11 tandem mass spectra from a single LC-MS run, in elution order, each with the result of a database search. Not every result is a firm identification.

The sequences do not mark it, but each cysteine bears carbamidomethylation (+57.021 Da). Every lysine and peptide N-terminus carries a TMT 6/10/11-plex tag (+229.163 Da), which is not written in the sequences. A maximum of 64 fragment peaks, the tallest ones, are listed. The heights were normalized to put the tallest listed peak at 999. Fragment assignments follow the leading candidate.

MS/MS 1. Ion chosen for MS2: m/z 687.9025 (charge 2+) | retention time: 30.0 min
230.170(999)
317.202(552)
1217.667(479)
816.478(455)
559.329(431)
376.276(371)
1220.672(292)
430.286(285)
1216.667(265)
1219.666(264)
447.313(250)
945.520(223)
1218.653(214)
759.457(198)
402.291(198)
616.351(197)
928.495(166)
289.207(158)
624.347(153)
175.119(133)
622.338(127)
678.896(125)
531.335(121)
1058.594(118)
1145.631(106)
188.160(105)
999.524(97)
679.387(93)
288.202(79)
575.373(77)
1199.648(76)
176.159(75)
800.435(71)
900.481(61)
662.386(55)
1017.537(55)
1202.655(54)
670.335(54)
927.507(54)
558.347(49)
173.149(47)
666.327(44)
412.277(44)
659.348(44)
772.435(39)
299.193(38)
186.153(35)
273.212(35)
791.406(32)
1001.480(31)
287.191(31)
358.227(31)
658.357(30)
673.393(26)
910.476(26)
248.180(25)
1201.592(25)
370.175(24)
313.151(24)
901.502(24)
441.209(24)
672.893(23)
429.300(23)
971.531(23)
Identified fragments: 376.276 is y_1, 447.313 is y_2, 575.373 is y_3, 759.457 is y_5, 816.478 is y_6, 945.520 is y_7, 317.202 is b_1, 430.286 is b_2, 559.329 is b_3, 616.351 is b_4, 800.435 is b_6, 928.495 is b_7, 999.524 is b_8, 429.300 is y_2-H2O, 558.347 is y_3-NH3, 927.507 is y_7-H2O, 412.277 is b_2-H2O, 910.476 is b_7-H2O, 289.207 is a_1, 402.291 is a_2, 531.335 is a_3, 772.435 is a_6, 971.531 is a_8, 678.896 is p-H2O(2+), 679.387 is p-NH3(2+), 313.151 is PSQ internal, 370.175 is GPSQ internal, 230.170 is tag ion
Best candidate: SIEGPSQAK
Reliability: secure
Monoisotopic mass: 1373.7920 Da
Precursor error: -1.1 ppm
Bonds covered: 7 of 8
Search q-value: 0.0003
Specificity: one end was not made by the enzyme

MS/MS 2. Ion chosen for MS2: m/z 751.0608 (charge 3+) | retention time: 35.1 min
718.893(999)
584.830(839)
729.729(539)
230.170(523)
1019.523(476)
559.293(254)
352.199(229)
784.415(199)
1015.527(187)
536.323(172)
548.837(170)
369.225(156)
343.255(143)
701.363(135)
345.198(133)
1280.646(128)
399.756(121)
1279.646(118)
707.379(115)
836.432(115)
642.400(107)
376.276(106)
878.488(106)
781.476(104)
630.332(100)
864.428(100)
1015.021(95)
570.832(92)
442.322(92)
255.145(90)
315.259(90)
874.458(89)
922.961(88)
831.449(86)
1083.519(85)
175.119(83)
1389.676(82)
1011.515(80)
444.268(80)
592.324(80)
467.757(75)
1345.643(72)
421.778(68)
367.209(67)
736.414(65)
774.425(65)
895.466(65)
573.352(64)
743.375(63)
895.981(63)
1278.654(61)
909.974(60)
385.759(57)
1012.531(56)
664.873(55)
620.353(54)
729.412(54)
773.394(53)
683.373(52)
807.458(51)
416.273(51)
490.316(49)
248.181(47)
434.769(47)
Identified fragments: 175.119 is y_1, 369.225 is y_3, 1083.519 is y_11, 343.255 is b_1, 442.322 is b_2, 642.400 is b_4, 399.756 is b_5(2+), 584.830 is b_9(2+), 707.379 is b_12(2+), 784.415 is b_14(2+), 255.145 is y_2-NH3, 352.199 is y_3-NH3, 620.353 is y_6-CH4SO, 774.425 is y_8-CH4SO, 831.449 is y_9-CH4SO, 1019.523 is y_11-CH4SO, 1389.676 is y_15-CH4SO, 781.476 is b_5-NH3, 315.259 is a_1, 729.729 is p-CH4SO(3+), 230.170 is tag ion
Best candidate: IVAERPGTN[Deamidated]STGPGPM[Oxidation]APPR
Reliability: favoured

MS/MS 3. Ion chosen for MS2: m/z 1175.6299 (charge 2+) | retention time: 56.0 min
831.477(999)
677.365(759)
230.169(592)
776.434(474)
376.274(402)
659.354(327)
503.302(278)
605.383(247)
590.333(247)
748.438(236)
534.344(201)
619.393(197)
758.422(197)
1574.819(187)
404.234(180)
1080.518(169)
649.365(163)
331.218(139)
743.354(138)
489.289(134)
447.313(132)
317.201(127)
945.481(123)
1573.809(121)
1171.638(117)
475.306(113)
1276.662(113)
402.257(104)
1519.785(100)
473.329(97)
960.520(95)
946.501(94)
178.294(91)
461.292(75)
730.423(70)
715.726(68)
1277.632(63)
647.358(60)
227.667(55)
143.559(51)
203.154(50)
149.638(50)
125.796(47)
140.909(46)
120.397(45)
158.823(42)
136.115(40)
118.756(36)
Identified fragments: 376.274 is y_1, 447.313 is y_2, 534.344 is y_3, 605.383 is y_4, 831.477 is y_6, 946.501 is y_7, 1276.662 is y_11, 317.201 is b_1, 404.234 is b_2, 503.302 is b_3, 590.333 is b_4, 677.365 is b_5, 776.434 is b_6, 960.520 is b_8, 659.354 is b_5-H2O, 758.422 is b_6-H2O, 475.306 is a_3, 748.438 is a_6, 230.169 is tag ion
Best candidate: SSVSSVPSLGTATDPEASAK via the M+1 peak
Reliability: secure
Monoisotopic mass: 2348.2477 Da
Bonds covered: 14 of 19
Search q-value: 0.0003

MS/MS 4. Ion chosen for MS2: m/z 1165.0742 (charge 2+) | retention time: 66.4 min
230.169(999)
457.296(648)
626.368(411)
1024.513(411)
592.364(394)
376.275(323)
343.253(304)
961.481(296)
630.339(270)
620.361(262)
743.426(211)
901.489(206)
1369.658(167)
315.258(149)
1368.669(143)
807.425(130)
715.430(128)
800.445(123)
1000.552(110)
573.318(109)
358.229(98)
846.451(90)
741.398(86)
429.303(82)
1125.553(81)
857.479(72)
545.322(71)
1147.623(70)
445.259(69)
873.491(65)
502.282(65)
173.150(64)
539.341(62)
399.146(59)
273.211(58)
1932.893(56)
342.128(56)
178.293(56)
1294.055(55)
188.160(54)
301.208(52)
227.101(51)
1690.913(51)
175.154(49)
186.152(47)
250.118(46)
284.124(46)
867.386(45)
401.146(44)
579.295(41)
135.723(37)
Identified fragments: 376.275 is y_1, 539.341 is y_2, 626.368 is y_3, 741.398 is y_4, 1024.513 is y_7, 1125.553 is y_8, 1368.669 is y_10, 343.253 is b_1, 457.296 is b_2, 620.361 is b_3, 846.451 is b_5, 961.481 is b_6, 315.258 is a_1, 429.303 is a_2, 592.364 is a_3, 227.101 is PE internal, 284.124 is PGE internal, 342.128 is PEN[Deamidated] internal, 230.169 is tag ion
Best candidate: LNYPEN[Deamidated]GWTPGEDSYK
Reliability: probable
Monoisotopic mass: 2328.1316 Da
Precursor error: +1.0 ppm
Bonds covered: 11 of 15

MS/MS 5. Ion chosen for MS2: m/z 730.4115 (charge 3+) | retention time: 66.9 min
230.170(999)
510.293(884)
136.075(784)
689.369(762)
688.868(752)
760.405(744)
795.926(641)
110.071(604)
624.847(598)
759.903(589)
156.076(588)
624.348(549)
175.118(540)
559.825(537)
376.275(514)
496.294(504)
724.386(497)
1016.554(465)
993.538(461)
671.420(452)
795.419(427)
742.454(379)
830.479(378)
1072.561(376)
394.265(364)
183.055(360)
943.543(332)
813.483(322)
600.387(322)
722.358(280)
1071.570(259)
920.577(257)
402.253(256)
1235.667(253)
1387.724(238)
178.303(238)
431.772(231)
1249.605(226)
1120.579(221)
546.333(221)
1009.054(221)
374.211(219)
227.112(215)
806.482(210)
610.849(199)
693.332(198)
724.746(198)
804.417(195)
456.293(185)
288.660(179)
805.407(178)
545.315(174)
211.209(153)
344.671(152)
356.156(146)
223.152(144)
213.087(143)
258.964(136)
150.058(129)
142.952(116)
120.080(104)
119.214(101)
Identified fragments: 175.118 is y_1, 374.211 is y_3, 600.387 is y_5, 671.420 is y_6, 742.454 is y_7, 813.483 is y_8, 1071.570 is y_10, 402.253 is b_3(2+), 510.293 is b_5(2+), 559.825 is b_6(2+), 624.348 is b_7(2+), 688.868 is b_8(2+), 724.386 is b_9(2+), 759.903 is b_10(2+), 795.419 is b_11(2+), 724.746 is p-NH3(3+), 230.170 is tag ion, 624.847 is b_7(2+) iso1, 689.369 is b_8(2+) iso1, 760.405 is b_10(2+) iso1, 795.926 is b_11(2+) iso1
Best candidate: KSESEVEEAAAIIAQR
Reliability: secure
Monoisotopic mass: 2188.2105 Da
Precursor error: +1.0 ppm
Bonds covered: 10 of 15
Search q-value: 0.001

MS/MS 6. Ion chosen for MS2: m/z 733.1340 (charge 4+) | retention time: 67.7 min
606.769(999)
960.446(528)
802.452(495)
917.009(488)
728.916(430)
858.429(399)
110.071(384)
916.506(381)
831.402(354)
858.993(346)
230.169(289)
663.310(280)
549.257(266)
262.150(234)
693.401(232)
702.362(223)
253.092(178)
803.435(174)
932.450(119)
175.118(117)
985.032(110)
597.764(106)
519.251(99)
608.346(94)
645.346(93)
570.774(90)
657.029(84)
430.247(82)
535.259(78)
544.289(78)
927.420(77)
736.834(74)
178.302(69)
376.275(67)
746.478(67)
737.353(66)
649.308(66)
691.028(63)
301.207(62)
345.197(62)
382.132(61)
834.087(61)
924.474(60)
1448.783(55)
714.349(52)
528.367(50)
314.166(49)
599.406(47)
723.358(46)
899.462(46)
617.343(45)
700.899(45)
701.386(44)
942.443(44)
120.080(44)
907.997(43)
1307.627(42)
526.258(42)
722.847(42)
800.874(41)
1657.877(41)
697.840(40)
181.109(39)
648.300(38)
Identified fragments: 175.118 is y_1, 262.150 is y_2, 519.251 is y_4, 648.300 is y_5, 858.429 is y_7, 608.346 is y_8(2+), 693.401 is y_10(2+), 728.916 is y_11(2+), 802.452 is y_12(2+), 858.993 is y_13(2+), 916.506 is y_14(2+), 985.032 is y_15(2+), 657.029 is y_15(3+), 301.207 is b_1, 430.247 is b_2, 544.289 is b_4, 645.346 is b_5, 702.362 is b_6, 831.402 is b_7, 960.446 is b_8, 549.257 is b_9(2+), 606.769 is b_10(2+), 663.310 is b_11(2+), 736.834 is b_12(2+), 800.874 is b_14(2+), 691.028 is b_16(3+), 907.997 is y_14-NH3(2+), 942.443 is b_8-H2O, 597.764 is b_10-H2O(2+), 617.343 is a_5, 932.450 is a_8, 253.092 is HD internal, 382.132 is EHD internal, 528.367 is GLK internal, 599.406 is AGLK internal, 110.071 is imm H, 120.080 is imm F, 230.169 is tag ion, 649.308 is y_5 iso1, 917.009 is y_14(2+) iso1
Best candidate: AEGGTGEEHDLFAGLKPLEQESR via the M+1 peak
Reliability: secure
Monoisotopic mass: 2927.5031 Da
Bonds covered: 19 of 22
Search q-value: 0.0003

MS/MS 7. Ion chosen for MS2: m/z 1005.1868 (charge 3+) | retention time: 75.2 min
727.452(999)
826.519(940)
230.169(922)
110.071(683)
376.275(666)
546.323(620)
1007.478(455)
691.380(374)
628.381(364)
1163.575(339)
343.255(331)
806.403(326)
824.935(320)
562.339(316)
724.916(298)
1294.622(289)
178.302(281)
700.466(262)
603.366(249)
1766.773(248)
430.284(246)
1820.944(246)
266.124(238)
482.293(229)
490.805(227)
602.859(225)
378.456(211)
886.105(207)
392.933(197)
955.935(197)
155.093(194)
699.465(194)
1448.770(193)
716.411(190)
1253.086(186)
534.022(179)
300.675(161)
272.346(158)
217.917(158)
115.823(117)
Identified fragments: 376.275 is y_1, 562.339 is y_3, 691.380 is y_4, 806.403 is y_5, 1007.478 is y_7, 1163.575 is y_9, 1294.622 is y_10, 343.255 is b_1, 430.284 is b_2, 628.381 is b_4, 727.452 is b_5, 826.519 is b_6, 482.293 is b_7(2+), 546.323 is b_8(2+), 602.859 is b_9(2+), 266.124 is HQ internal, 110.071 is imm H, 230.169 is tag ion, 603.366 is b_9(2+) iso1
Best candidate: LSPTVVHQLQDEAAMGVNSDEGEK via the M+1 peak
Reliability: probable
Close rivals: LSPTVVHQLQ[Deamidated]DEAAMGVNSDEGEK [outside chance]
Either deamidation, or the instrument picked a heavier isotope.
Monoisotopic mass: 3011.5276 Da
Bonds covered: 15 of 23
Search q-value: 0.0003

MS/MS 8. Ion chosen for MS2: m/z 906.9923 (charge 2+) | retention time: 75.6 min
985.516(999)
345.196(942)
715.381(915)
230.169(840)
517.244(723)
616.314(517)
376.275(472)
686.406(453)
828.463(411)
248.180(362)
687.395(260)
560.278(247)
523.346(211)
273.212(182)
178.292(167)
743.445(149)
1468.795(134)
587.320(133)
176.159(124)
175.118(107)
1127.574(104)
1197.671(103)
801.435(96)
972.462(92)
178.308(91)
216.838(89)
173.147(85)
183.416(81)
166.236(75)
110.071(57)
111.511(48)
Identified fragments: 376.275 is y_1, 523.346 is y_2, 686.406 is y_3, 801.435 is y_4, 985.516 is y_6, 1197.671 is y_8, 1468.795 is y_11, 345.196 is b_1, 517.244 is b_3, 616.314 is b_4, 715.381 is b_5, 828.463 is b_6, 1127.574 is b_9, 230.169 is tag ion
Best candidate: N[Deamidated]GDVVIPSDYFK
Reliability: secure
Monoisotopic mass: 1811.9711 Da
Precursor error: -0.6 ppm
Bonds covered: 9 of 11
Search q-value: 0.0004

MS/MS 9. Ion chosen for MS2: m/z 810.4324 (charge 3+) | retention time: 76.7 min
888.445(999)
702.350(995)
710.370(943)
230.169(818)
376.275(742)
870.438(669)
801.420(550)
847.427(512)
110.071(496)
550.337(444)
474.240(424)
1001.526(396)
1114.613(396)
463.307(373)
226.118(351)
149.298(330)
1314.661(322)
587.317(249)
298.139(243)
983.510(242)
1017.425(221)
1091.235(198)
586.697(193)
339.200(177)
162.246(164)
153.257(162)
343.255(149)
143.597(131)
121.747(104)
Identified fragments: 376.275 is y_1, 463.307 is y_2, 550.337 is y_3, 710.370 is y_4, 847.427 is y_5, 1314.661 is y_9, 474.240 is b_2, 587.317 is b_3, 702.350 is b_4, 801.420 is b_5, 888.445 is b_6, 1001.526 is b_7, 1114.613 is b_8, 870.438 is b_6-H2O, 226.118 is PQ internal, 339.200 is LPQ internal, 110.071 is imm H, 230.169 is tag ion
Best candidate: EDIDVSILPQLEHCSSK via the M+1 peak
Reliability: secure
Monoisotopic mass: 2427.2721 Da
Bonds covered: 12 of 16
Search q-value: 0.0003

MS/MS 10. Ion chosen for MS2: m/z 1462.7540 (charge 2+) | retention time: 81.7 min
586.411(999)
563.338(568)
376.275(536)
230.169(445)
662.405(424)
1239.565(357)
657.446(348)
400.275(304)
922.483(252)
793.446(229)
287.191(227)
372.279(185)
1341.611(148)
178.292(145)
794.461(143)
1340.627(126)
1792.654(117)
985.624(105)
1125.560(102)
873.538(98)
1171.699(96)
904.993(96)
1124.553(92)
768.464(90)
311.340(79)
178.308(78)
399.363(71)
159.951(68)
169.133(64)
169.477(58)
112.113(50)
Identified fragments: 376.275 is y_1, 586.411 is y_3, 657.446 is y_4, 985.624 is y_7, 287.191 is b_1, 400.275 is b_2, 563.338 is b_3, 662.405 is b_4, 793.446 is b_5, 922.483 is b_6, 1124.553 is b_8, 1239.565 is b_9, 1340.627 is b_10, 372.279 is a_2, 230.169 is tag ion, 1125.560 is b_8 iso1
Best candidate: GIYVMESDDTPVTDADLSQAPIK via the M+1 peak
Reliability: secure
Monoisotopic mass: 2922.4938 Da
Bonds covered: 13 of 22
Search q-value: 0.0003

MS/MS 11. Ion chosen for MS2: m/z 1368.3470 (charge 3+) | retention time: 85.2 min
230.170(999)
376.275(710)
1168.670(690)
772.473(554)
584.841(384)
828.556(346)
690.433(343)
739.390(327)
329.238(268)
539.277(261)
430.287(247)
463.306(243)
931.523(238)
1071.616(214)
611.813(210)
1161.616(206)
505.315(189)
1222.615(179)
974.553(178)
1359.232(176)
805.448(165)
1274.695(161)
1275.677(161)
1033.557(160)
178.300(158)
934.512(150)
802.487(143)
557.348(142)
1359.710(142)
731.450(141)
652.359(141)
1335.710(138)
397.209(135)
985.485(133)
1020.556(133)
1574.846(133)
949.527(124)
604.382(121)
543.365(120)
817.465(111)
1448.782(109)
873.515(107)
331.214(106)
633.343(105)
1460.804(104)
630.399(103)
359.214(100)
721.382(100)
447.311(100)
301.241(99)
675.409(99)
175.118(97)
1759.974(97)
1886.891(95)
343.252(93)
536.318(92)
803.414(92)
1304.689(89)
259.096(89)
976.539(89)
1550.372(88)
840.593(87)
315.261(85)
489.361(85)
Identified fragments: 376.275 is y_1, 505.315 is y_2, 604.382 is y_3, 675.409 is y_4, 772.473 is y_5, 873.515 is y_6, 974.553 is y_7, 1071.616 is y_8, 536.318 is y_8(2+), 1168.670 is y_9, 584.841 is y_9(2+), 539.277 is b_3, 652.359 is b_4, 739.390 is b_5, 949.527 is b_7, 1020.556 is b_8, 1222.615 is b_10, 611.813 is b_10(2+), 1335.710 is b_11, 1448.782 is b_12, 721.382 is b_5-H2O, 931.523 is b_7-H2O, 397.209 is PPTT internal, 230.170 is tag ion
Best candidate: GHDLSPLASDILTNTSGSMDEGDDYLPPTTPAVEK via the M+1 peak
Reliability: probable
Monoisotopic mass: 4101.0142 Da
Bonds covered: 17 of 34
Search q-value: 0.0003

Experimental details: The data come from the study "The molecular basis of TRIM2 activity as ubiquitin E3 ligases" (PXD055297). Species listed for the study: Homo sapiens and Mus musculus. Proteolysis was carried out with trypsin. Fragmentation method: HCD.